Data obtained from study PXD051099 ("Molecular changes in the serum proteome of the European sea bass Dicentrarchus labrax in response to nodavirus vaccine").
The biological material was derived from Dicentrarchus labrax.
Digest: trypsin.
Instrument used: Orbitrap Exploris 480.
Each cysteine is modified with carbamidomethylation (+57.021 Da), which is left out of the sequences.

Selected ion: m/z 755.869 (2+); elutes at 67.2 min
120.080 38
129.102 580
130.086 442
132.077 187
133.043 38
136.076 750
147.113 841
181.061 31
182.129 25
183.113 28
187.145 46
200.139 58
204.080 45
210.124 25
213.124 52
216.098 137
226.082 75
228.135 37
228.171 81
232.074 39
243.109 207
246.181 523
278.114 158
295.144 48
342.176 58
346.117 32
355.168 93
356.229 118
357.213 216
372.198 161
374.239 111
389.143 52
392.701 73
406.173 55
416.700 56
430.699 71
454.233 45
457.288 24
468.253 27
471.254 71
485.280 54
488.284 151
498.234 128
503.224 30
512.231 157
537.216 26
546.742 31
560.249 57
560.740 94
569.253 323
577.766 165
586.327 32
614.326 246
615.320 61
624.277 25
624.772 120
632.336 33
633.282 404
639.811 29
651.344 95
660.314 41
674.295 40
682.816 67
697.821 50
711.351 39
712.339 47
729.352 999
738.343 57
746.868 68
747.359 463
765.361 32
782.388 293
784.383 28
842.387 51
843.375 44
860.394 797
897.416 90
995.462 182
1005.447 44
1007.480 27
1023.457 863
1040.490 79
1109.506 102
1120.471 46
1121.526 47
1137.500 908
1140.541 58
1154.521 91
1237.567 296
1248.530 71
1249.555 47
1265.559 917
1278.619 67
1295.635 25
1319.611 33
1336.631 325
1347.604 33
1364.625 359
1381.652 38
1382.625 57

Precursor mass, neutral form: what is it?
1509.723 Da, i.e. (m/z − 1.00728) × 2.

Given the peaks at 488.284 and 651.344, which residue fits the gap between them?
The match is tyrosine (Y): gap 163.060, residue mass 163.063.

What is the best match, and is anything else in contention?
#1 SQRLEDMYNQVK (99%)

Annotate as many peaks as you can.
129.102 = y1-H2O | 130.086 = y1-NH3 | 136.076 = Imm-Y | 147.113 = y1 | 200.139 = internal-QV-CO | 216.098 = b2 | 228.135 = internal-QV | 228.171 = y2-H2O | 243.109 = internal-NQ | 246.181 = y2 | 278.114 = internal-YN | 342.176 = internal-NQV | 356.229 = y3-H2O | 357.213 = y3-NH3 | 372.198 = b3 | 374.239 = y3 | 406.173 = internal-YNQ | 430.699 = b7²⁺ | 457.288 = a4 | 468.253 = b4-NH3 | 471.254 = y4-NH3 | 485.280 = b4 | 488.284 = y4 | 503.224 = b8-H2O²⁺ | 512.231 = b8²⁺ | 537.216 = internal-MYNQ | 560.249 = b9-H2O²⁺ | 560.740 = b9-NH3²⁺ | 569.253 = b9²⁺ | 586.327 = a5 | 614.326 = b5 | 624.277 = b10-H2O²⁺ | 624.772 = b10-NH3²⁺ | 633.282 = b10²⁺ | 639.811 = y10-NH3²⁺ | 651.344 = y5 | 682.816 = b11²⁺ | 729.352 = b6 | 746.868 = precursor-H2O²⁺ | 747.359 = precursor-NH3²⁺ | 765.361 = y6-NH3 | 782.388 = y6 | 842.387 = b7-H2O | 860.394 = b7 | 897.416 = y7 | 995.462 = a8 | 1005.447 = b8-H2O | 1023.457 = b8 | 1109.506 = a9 | 1120.471 = b9-NH3 | 1121.526 = y9-H2O | 1137.500 = b9 | 1237.567 = a10 | 1248.530 = b10-NH3 | 1265.559 = b10 | 1278.619 = y10-NH3 | 1295.635 = y10 | 1336.631 = a11 | 1347.604 = b11-NH3 | 1364.625 = b11

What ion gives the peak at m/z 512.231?
m/z 512.231 is labelled b8²⁺, which refers to the first 8 residues (SQRLEDMY), charge 2+.

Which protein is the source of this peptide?
Apolipoprotein A-I (LOC127362115, A0A8P4GDQ8), residues 67 to 78.

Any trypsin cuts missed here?
It contains 1, located after R3.